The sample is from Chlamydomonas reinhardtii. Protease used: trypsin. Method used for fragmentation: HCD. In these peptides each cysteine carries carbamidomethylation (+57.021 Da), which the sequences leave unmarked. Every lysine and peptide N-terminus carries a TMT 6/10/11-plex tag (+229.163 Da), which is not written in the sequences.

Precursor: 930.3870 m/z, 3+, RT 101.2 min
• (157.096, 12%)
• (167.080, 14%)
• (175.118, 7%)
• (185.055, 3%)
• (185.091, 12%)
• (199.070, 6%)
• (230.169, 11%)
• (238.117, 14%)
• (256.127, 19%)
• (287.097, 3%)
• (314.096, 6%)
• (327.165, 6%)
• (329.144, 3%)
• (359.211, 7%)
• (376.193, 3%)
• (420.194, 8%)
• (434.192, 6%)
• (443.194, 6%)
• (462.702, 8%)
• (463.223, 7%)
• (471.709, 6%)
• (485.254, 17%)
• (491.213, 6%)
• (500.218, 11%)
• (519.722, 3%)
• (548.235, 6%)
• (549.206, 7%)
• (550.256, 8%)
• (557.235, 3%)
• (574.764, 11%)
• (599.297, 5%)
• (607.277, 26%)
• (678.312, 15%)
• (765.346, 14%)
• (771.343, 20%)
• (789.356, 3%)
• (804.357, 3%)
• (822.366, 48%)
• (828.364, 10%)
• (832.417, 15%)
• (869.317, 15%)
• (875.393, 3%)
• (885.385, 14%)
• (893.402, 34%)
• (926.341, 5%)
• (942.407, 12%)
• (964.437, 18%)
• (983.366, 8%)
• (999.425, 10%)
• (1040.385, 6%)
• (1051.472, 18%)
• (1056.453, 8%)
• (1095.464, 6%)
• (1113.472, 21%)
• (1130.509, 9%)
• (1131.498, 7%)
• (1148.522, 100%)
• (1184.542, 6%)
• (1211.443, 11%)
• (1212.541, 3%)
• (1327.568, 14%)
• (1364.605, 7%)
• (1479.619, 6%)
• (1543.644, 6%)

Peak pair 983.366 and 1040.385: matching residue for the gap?
A difference of 57.019 is observed; it matches glycine (G), residue mass 57.021.

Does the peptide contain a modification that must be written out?
Yes, as follows: phosphorylation on S3.

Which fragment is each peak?
ion	m/z
y1+ +R	175.118
y4+ +GSG	376.193
y5+ +S	463.223
y6+ +S	550.256
y7+ +G	607.277
y8+ +A	678.312
y9+ +S	765.346
y10+ +G	822.366
y11+ +A	893.402
y12+ +A	964.437
y13+ +S	1051.472
y14+ +P	1148.522
y14++	574.764
y16+ +SE	1364.605
y17+ +D	1479.619
b1+ +E	359.211
b7+	869.317
b8+ +G	926.341
b9+ +G	983.366
b10+ +G	1040.385
b13+ +GGG	1211.443
y10-H2O+	804.357
y14-H2O+	1130.509
y14-NH3+	1131.498
b3-H3PO4+	485.254
b5-H3PO4+	599.297
b7-H3PO4+	771.343
b8-H3PO4+	828.364
b9-H3PO4+	885.385
b10-H3PO4+	942.407
b11-H3PO4+	999.425
b12-H3PO4+	1056.453
b13-H3PO4+	1113.472
b14-H3PO4+	1212.541
b15-H3PO4+	1327.568
b17-H3PO4+	1543.644
GV internal	157.096
PS-H2O internal	167.080
PS internal	185.091
PSA-H2O internal	238.117
PSA internal	256.127
GGGD internal	287.097
PSAA internal	327.165
GGVD internal	329.144
tag ion	230.169

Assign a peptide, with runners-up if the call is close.
EGS[Phospho]GGGDGGGGGGVDSEPSAAGSAGSSGSGR (almost certain, 99%)

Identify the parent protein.
Uncharacterized protein (CHLRE_05g244500v5, A0A2K3DS90), residues 943 to 973.

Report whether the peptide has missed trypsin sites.
Zero missed sites.

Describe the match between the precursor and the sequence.
Calculated m/z: 930.3864; error: +0.7 ppm.